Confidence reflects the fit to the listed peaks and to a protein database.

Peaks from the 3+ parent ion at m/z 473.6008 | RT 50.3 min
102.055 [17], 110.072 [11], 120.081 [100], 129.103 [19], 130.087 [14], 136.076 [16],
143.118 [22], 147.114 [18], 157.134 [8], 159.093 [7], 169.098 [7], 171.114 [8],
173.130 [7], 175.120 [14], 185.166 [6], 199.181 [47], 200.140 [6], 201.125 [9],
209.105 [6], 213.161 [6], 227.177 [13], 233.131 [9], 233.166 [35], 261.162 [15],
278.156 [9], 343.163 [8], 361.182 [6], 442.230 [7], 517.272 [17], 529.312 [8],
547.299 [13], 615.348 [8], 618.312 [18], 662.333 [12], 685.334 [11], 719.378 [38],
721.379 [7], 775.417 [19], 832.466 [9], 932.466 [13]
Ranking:
1. IFLINSLGNHYK: fairly confident, 90%
Formula: C67H103N17O17; Intensity explained: 41%; Bond coverage: 4 of 11; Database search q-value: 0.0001; Neutral mass: 1417.781 Da; Order not shown by the fragments: I1-F2, N5-L7, G8-Y11
Matched peaks:
imm H: 110.072
imm F: 120.081
y1-18: 129.103
y1-17: 130.087
imm Y: 136.076
y1: 147.114
a2: 233.166
b2: 261.162
y5: 618.312
y8: 932.466

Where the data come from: Sample from Saccharomyces cerevisiae. Conditions of this sample: material: mitochondria; genotype: fmp40 deletion; method: Orbitrap Exploris 480, DDA positive mode. Digestion was done with trypsin. Fragmentation was done with HCD.